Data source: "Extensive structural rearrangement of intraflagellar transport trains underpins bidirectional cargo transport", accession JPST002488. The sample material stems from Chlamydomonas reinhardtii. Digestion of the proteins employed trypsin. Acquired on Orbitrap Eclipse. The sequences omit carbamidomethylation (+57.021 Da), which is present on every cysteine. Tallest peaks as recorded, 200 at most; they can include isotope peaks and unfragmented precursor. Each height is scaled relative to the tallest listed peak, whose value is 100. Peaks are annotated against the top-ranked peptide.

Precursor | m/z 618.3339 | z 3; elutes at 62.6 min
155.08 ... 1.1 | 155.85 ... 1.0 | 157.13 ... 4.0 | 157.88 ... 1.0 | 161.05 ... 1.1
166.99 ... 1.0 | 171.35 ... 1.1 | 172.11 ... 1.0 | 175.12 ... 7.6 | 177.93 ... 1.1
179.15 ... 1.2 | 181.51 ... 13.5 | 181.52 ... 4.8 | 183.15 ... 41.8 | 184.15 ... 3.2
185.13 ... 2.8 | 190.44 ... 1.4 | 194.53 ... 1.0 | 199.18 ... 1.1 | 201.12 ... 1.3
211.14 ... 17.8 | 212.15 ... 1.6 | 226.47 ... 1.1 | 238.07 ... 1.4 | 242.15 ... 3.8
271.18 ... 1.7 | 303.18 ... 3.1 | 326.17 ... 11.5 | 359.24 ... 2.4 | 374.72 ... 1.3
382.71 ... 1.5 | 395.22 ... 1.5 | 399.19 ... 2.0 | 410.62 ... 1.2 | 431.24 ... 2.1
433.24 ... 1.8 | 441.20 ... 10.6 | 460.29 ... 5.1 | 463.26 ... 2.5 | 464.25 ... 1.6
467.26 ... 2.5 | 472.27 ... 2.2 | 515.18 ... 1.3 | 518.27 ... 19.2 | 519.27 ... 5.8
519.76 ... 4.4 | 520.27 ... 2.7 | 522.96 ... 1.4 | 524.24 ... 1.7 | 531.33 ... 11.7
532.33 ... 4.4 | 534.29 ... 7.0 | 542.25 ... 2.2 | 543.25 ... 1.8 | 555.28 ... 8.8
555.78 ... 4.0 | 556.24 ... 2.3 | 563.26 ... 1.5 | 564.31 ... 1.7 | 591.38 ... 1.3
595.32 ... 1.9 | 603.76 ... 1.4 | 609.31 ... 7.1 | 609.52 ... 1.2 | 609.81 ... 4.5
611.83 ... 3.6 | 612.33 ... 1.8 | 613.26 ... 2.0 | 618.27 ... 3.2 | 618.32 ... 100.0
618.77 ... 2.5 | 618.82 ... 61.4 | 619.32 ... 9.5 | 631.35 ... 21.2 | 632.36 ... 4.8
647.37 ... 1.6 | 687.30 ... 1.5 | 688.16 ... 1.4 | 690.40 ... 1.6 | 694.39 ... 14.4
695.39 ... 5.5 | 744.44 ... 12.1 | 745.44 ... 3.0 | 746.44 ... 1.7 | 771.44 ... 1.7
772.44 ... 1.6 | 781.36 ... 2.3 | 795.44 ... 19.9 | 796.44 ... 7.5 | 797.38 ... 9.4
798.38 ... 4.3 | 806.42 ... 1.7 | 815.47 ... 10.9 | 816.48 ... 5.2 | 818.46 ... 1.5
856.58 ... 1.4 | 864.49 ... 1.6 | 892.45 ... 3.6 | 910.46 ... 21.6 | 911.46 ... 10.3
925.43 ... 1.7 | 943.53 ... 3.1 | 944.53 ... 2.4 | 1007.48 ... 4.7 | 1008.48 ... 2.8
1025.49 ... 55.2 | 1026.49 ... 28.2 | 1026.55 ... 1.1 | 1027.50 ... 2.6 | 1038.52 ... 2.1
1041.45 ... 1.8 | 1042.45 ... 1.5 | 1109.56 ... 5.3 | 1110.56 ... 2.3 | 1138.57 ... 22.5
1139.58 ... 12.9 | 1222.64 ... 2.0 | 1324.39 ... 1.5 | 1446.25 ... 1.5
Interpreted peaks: a2 at 157.13 | y1 at 175.12 | b2 at 185.13 | b3 at 242.15 | y2 at 303.18 | y3 at 431.24 | y8-H2O 2+ at 463.26 | b6 at 467.26 | y8 2+ at 472.27 | y4 at 518.27 | y4 13C at 519.27 | b8 at 595.32 | y5 at 631.35 | y5 13C at 632.36 | y6 at 744.44 | y6 13C at 745.44 | y6 13C2 at 746.44 | b10 at 797.38 | b10 13C at 798.38 | y16 2+ at 806.42 | y7 at 815.47 | y7 13C at 816.48 | b11-H2O at 892.45 | b11 at 910.46 | b11 13C at 911.46 | y8 at 943.53 | y8 13C at 944.53 | b12 at 1038.52 | b13 at 1109.56 | b13 13C at 1110.56 | b14 at 1222.64
Candidate sequences:
#1 ALGPGAGASDIQALLSQQR 0.99
Mods: none
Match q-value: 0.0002
Source protein: Cleavage/polyadenylation specificity factor A subunit N-terminal domain-containing protein (CHLRE_14g623150v5, A0A2K3CY40)
Protein positions: 2207-2225
Measured neutral mass: 1851.980 Da